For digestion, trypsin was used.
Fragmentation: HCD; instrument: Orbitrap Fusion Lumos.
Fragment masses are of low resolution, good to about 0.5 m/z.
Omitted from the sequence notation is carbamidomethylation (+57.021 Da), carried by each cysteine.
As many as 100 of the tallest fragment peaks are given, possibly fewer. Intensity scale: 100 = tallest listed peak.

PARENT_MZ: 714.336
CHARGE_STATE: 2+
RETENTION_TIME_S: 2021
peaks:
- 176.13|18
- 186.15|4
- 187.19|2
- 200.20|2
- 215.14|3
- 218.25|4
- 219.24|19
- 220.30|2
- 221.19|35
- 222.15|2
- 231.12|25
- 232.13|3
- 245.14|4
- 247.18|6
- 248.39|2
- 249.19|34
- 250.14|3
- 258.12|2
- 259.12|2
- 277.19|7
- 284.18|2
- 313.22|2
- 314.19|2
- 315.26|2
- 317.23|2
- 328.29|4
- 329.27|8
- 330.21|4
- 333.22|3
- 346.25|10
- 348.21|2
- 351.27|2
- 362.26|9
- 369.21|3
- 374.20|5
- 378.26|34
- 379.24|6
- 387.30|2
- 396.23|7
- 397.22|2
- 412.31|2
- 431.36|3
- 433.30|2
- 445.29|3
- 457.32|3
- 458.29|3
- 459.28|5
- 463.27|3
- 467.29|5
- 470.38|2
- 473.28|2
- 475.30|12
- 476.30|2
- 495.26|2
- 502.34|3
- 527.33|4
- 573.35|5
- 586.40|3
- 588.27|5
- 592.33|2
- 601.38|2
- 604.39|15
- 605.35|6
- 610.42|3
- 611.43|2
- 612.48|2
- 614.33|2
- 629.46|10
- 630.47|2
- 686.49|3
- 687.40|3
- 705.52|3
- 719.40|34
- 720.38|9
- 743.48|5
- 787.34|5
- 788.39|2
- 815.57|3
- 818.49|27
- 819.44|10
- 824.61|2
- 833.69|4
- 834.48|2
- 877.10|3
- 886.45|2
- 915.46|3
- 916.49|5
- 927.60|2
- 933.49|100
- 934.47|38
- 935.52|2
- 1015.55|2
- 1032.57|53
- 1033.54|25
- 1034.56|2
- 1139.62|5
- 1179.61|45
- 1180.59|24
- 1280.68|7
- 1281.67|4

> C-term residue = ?
Lysine, written K.

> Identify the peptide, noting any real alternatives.
FTFVDVDEEQAK (confidence 99%)

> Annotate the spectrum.
mz,ion
933.49,y8
1032.57,y9
1179.61,y10
934.47,y8 M+1
221.19,a2
249.19,b2
378.26,b3-H2O
719.40,y6
818.49,y7
231.12,b2-H2O
1033.54,y9 M+1
1180.59,y10 M+1
604.39,y5
475.30,y4
819.44,y7 M+1
346.25,y3
720.38,y6 M+1
329.27,y3-NH3
396.23,b3
1280.68,y11
605.35,y5 M+1
916.49,y8-NH3
328.29,y3-H2O
218.25,y2
1281.67,b11
457.32,y4-H2O
586.40,y5-H2O
610.42,b5
915.46,y8-H2O
397.22,b3 M+1
592.33,b5-H2O
1015.55,y9-NH3
200.20,y2-H2O
495.26,b4
476.30,y4 M+1

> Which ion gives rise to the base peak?
It is y8 at m/z 933.49: the last 8 residues (DVDEEQAK), charge 1+.